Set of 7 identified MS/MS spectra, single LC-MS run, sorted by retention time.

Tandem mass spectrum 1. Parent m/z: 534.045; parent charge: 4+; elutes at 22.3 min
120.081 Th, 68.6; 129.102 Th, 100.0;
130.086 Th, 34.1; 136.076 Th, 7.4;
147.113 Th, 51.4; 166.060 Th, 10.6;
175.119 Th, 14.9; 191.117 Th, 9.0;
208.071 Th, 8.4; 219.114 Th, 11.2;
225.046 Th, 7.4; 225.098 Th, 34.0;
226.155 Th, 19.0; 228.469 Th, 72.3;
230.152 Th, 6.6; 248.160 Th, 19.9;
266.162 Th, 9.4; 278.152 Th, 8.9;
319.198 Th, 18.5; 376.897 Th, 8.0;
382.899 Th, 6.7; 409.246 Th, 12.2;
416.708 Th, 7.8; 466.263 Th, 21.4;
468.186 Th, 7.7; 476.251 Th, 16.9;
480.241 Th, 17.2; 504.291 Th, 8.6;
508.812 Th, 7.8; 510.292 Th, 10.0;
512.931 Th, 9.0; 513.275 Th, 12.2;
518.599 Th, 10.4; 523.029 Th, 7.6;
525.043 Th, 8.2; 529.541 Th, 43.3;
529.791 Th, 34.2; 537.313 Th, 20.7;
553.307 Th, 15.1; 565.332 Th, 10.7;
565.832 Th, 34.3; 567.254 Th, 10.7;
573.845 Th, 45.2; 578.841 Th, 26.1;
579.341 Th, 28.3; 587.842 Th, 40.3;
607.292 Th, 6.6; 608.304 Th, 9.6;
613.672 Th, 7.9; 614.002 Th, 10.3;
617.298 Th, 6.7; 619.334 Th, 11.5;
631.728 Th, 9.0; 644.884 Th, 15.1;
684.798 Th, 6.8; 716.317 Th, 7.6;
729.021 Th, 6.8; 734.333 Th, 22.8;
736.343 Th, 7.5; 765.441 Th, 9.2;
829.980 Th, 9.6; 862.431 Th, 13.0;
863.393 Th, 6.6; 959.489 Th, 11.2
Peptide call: RGRPPKPLGGGTPKEEPTMK (confidence 0.90)
Modifications: none
Explained intensity: 45%
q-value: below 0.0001
From protein: Sister chromatid cohesion protein PDS5 homolog B (PDS5B, Q9NTI5)
Residues: 1290-1309
Measured neutral mass: 2132.151 Da
Residues the ladder does not order: R1-G10, P17-T18
Assigned peaks:
129.102  y1-H2O
147.113  y1
529.541  parent-H2O 4+
587.842  b12 2+
529.791  parent-NH3 4+
130.086  y1-NH3
579.341  b12-NH3 2+
578.841  b12-H2O 2+
734.333  y6
537.313  b11 2+
480.241  y8 2+
476.251  y4
553.307  b16 3+
862.431  y7
619.334  b18 3+
959.489  y8
510.292  b15 3+
278.152  y2
508.812  b10 2+
716.317  y6-H2O
607.292  y12-H2O 2+

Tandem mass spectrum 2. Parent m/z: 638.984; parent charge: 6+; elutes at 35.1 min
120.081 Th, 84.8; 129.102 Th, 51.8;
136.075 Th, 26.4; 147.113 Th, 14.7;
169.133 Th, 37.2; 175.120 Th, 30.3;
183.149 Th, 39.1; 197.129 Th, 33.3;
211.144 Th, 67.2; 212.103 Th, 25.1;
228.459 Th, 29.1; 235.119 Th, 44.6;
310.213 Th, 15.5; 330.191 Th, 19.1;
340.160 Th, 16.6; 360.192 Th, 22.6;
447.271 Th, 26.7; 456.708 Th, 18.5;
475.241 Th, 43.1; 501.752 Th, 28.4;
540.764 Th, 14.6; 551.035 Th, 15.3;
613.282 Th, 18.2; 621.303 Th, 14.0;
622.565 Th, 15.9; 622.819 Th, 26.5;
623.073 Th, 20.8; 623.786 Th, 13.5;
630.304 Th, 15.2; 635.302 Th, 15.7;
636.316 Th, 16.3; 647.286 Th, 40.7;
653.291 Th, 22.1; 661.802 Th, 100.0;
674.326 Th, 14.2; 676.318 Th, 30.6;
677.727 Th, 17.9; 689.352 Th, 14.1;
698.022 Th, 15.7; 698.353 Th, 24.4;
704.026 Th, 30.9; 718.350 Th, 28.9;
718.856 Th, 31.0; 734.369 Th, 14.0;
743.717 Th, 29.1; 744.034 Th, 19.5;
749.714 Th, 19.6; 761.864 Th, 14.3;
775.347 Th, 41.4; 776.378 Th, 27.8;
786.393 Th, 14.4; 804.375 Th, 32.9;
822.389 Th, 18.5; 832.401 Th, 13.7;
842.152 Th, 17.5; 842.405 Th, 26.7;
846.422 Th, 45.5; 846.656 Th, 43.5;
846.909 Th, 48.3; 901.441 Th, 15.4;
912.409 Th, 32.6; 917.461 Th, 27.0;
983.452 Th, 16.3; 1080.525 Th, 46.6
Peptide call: HPLVPNQGDHSAHLPRPQQHFLPNQAHQGDHYR (confidence 0.90)
Modifications: none
Explained intensity: 44%
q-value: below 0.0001
From protein: Angiomotin (AMOT, Q4VCS5)
Residues: 336-368
Measured neutral mass: 3827.860 Da
Residues the ladder does not order: H1-P2, L3-V4, P5-Q19, N24-Q25, H31-Y32
Assigned peaks:
661.802  y11 2+
120.081  immonium F
1080.525  b29 3+
235.119  b2
475.241  y3
775.347  y6
647.286  y5
912.409  y7
718.856  y12 2+ iso1
704.026  b19 3+
676.318  int(PNQAHQ)
175.120  y1
718.350  y12 2+
447.271  b4
136.075  immonium Y
653.291  y11-NH3 2+
749.714  b20 3+
330.191  b3-H2O
456.708  y7 2+
613.282  y10 2+
340.160  int(PNQ)
983.452  y8
310.213  int(PLV)

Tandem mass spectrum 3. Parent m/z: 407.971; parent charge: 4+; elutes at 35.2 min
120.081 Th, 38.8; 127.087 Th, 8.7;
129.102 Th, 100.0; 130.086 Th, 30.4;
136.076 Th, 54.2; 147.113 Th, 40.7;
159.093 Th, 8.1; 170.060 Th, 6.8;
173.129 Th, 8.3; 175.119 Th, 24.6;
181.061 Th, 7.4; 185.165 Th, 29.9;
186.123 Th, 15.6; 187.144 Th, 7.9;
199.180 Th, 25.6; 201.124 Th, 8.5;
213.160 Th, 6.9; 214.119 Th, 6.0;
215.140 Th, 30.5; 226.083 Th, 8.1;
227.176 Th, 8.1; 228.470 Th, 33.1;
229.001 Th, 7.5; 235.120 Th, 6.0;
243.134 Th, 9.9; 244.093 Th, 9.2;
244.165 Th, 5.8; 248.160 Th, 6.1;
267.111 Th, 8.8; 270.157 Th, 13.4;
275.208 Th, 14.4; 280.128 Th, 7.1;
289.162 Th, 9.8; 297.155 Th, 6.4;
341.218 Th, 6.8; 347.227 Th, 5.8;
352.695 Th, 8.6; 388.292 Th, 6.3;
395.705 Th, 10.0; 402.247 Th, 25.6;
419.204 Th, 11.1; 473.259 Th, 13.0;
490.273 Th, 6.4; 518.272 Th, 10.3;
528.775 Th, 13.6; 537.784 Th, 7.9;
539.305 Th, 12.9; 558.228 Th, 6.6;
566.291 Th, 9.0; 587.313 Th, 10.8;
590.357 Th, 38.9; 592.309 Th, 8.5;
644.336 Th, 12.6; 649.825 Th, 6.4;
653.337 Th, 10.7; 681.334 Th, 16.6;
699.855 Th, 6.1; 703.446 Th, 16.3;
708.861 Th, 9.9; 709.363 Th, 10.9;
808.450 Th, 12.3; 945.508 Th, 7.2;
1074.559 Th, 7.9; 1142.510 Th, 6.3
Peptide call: VLENVEHYQELKK (confidence 0.99)
Modifications: none
Explained intensity: 44%
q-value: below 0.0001
From protein: Alpha-1,3/1,6-mannosyltransferase ALG2 (ALG2, Q9H553)
Residues: 274-286
Measured neutral mass: 1627.855 Da
Residues the ladder does not order: V1-L2, Y8-E10
Assigned peaks:
129.102  y1-H2O
136.076  immonium Y
147.113  y1
130.086  y1-NH3
185.165  a2
275.208  y2
528.775  y8-H2O 2+
270.157  y6 3+
473.259  y7 2+
644.336  y10 2+
808.450  y6
709.363  y11 2+ iso1
587.313  y9 2+
708.861  y11 2+
537.784  y8 2+
1074.559  y8
945.508  y7
213.160  b2
558.228  int(EHYQ)
388.292  y3
699.855  y11-H2O 2+

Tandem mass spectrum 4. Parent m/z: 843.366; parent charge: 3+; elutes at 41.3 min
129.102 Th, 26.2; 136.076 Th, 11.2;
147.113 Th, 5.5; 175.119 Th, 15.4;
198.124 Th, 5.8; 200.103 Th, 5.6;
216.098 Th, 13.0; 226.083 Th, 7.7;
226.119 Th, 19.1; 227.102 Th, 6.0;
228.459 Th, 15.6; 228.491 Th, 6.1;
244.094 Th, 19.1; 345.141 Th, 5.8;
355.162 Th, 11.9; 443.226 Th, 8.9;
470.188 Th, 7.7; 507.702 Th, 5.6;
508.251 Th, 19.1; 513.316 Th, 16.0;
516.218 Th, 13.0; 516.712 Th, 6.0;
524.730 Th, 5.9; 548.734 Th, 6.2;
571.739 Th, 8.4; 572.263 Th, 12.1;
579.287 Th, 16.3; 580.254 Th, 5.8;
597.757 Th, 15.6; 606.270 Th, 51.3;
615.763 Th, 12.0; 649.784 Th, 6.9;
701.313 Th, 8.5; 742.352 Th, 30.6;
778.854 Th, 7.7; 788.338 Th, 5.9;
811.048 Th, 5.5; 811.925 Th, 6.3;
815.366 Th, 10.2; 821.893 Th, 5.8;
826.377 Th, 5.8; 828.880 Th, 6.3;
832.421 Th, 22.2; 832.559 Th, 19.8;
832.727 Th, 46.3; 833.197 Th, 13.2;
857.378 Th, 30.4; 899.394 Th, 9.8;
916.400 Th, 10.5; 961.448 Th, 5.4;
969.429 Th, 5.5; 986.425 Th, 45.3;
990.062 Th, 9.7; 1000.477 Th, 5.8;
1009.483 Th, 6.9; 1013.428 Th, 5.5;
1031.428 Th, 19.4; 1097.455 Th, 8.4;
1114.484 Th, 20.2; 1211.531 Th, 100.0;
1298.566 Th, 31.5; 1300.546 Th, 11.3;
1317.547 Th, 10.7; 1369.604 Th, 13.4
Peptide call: NEKAEENTDQASPQEDYAGFER (confidence 0.99)
Modifications: none
Explained intensity: 70%
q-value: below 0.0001
From protein: Midasin (MDN1, Q9NU22)
Residues: 4527-4548
Measured neutral mass: 2527.076 Da
Residues the ladder does not order: N1-E2, K3-A4, F20-E21
Assigned peaks:
1211.531  y10
606.270  y10 2+
986.425  y8
1298.566  y11
742.352  y6
857.378  y7
1114.484  y9
1031.428  b9
244.094  b2
226.119  y3 2+
508.251  y4
579.287  y5
597.757  y10-NH3 2+
175.119  y1
1369.604  y12
216.098  a2
516.218  b9 2+
572.263  b5
615.763  b11 2+
355.162  b3-NH3
1300.546  b12-NH3
136.076  immonium Y
1317.547  b12
916.400  b8
815.366  b7
443.226  b4
701.313  b6
1097.455  y9-NH3
571.739  b10-NH3 2+
470.188  int(PQED)
226.083  b2-H2O
649.784  y11 2+
548.734  y9-H2O 2+
580.254  b10 2+
345.141  int(ENT)
507.702  b9-NH3 2+
200.103  int(QA)
1013.428  b9-H2O

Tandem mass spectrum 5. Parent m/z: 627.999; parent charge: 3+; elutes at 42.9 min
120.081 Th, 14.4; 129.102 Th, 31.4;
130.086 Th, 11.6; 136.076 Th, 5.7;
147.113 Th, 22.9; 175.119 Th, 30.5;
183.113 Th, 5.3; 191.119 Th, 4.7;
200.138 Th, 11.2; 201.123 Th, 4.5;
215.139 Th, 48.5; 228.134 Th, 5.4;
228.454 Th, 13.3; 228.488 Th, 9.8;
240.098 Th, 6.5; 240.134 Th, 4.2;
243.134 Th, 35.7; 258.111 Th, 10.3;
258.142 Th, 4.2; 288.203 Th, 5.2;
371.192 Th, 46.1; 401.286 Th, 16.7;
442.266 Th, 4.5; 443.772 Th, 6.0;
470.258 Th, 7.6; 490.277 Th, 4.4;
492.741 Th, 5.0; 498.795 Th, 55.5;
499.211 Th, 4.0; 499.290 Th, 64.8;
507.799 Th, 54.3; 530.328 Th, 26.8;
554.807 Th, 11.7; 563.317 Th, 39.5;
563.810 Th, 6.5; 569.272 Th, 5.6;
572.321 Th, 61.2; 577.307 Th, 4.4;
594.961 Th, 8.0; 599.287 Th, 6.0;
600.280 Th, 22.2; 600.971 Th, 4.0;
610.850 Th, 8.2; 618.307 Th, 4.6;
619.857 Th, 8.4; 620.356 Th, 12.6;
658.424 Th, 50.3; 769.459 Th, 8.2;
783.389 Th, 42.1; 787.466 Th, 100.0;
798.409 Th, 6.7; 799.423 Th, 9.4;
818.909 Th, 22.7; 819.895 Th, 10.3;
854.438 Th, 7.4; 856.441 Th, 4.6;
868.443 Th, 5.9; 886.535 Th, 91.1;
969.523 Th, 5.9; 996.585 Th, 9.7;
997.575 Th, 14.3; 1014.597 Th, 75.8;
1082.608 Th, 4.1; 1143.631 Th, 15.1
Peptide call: FFSRPSGRSDLTVDAVK (confidence 0.90)
Modifications: none
Explained intensity: 13%
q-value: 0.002
From protein: RRP12-like protein (RRP12, Q5JTH9)
Residues: 41-57
Measured neutral mass: 1880.975 Da
Residues the ladder does not order: F1-D10, L11-D14
Assigned peaks:
783.389  b14 2+
129.102  y1-H2O
147.113  y1
818.909  b15 2+
120.081  immonium F
130.086  y1-NH3
868.443  b16 2+
569.272  b10 2+
618.307  b5-NH3
Probably mixed in: LEQVEKELLR (2+), giving y1 175.119, b2 243.134, y2 288.203, b3 371.192, y3 401.286, b4 470.258, y4 530.328, y5 658.424, y6 787.466, b7 856.441, y7 886.535, b8 969.523, y8 1014.597, b9 1082.608, y9 1143.631

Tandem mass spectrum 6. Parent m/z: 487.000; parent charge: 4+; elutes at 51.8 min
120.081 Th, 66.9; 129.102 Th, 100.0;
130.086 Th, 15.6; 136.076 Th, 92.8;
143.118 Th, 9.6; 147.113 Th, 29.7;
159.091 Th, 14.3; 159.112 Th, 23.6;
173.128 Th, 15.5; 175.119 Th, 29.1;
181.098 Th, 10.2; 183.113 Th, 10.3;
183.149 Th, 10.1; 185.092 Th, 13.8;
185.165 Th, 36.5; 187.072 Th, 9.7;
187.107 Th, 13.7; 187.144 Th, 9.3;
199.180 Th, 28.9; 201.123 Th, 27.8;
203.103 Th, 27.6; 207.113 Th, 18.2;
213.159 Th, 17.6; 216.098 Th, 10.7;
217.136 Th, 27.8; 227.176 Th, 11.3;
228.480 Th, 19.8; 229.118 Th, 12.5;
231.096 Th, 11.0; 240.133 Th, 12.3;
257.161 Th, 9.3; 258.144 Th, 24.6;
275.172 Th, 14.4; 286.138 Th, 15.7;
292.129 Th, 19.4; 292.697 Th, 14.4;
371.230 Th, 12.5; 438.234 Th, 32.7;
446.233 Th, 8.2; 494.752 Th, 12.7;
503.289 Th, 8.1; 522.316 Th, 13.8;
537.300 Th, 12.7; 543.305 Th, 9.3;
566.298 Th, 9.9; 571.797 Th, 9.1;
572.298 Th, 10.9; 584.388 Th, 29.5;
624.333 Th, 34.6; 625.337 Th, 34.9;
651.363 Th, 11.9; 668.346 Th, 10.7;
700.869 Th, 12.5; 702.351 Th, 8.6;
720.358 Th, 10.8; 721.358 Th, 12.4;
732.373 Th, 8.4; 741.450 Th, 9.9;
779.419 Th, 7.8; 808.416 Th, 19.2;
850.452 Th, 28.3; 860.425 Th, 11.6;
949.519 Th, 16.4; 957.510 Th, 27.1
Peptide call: TEVSQWEKPKEWLER (confidence 0.90)
Modifications: none
Explained intensity: 13%
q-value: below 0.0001
From protein: WW domain-containing adapter protein with coiled-coil (WAC, Q9BTA9)
Residues: 152-166
Measured neutral mass: 1943.971 Da
Residues the ladder does not order: T1-E2, S4-Q5, W6-E7, P9-K10, E11-E14
Assigned peaks:
175.119  y1
203.103  a2
957.510  y7
808.416  y12 2+
159.091  immonium W
700.869  y10 2+
231.096  b2
572.298  y13 3+
543.305  y8 2+
732.373  y5
Probably mixed in: ILDAVVAQEPLHR (3+), giving b2 227.176, y4 522.316, y6 779.419, y7 850.452, y8 949.519

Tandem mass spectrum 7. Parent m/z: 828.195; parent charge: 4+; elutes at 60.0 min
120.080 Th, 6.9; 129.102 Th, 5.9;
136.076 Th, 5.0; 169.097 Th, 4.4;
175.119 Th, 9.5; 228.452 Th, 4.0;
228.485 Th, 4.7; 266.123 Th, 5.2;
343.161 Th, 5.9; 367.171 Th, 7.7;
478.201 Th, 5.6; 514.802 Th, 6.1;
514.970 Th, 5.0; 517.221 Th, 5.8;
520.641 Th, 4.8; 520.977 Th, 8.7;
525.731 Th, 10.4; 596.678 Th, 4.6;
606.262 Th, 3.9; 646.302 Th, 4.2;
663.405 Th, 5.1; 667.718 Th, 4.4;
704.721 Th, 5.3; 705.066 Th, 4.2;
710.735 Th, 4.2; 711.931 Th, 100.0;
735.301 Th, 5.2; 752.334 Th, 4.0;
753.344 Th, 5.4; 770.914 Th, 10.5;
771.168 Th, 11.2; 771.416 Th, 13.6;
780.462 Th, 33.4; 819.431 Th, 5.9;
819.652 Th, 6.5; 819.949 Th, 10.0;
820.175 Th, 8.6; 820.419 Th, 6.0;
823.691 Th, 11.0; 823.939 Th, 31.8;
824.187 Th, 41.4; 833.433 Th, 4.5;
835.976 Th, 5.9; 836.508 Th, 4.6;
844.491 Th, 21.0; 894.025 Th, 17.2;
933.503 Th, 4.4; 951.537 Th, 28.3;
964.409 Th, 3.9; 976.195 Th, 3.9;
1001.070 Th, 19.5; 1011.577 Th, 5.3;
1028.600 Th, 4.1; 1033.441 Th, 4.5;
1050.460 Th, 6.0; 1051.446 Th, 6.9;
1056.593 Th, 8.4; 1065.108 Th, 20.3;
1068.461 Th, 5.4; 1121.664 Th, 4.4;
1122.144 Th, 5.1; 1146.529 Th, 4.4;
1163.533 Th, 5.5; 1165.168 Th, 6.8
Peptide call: QTHQQETQSIQVDVQHPALIPVLRPYQR (confidence 0.99)
Modifications: none
Explained intensity: 81%
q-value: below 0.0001
From protein: E3 ubiquitin-protein ligase SHPRH (SHPRH, Q149N8)
Residues: 282-309
Measured neutral mass: 3308.751 Da
Residues the ladder does not order: Q1-T2, Q4-E6, T7-Q8, A18-I20, P21-Q27
Assigned peaks:
711.931  y12 2+
824.187  parent-NH3 4+ iso1
780.462  y13 2+
823.939  parent-NH3 4+
951.537  y16 2+
844.491  y14 2+
1065.108  y18 2+
1001.070  y17 2+
894.025  y15 2+
771.416  y26 4+ iso2
771.168  y26 4+ iso1
823.691  parent-H2O 4+
770.914  y26 4+
525.731  b9-H2O 2+
175.119  y1
520.977  y13 3+ iso1
1056.593  y18-NH3 2+
367.171  b3
1051.446  b9-NH3
1165.168  y20 2+
514.802  y8 2+
1050.460  b9-H2O
835.976  y14-NH3 2+
343.161  int(QVD)
478.201  b4-NH3
1163.533  b10-H2O
753.344  b13-H2O 2+
1068.461  b9
1011.577  y8-NH3
735.301  b6-NH3
266.123  int(HQ)
663.405  y11 2+
136.076  immonium Y
520.641  y13 3+
169.097  int(PA)
667.718  y17 3+
646.302  b11-H2O 2+
1028.600  y8
752.334  b6
964.409  b8-NH3
606.262  b5-NH3

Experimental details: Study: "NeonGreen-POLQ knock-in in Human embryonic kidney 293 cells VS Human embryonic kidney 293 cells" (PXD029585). Source species: Homo sapiens. Conditions of this sample: strain: HEK-293T; material: nuclear extract; extract: mNeonGreen-Trap immunoprecipitation. Enzymatic digestion was performed using trypsin. Tandem mass spectra were obtained on Orbitrap Exploris 480 by means of HCD fragmentation.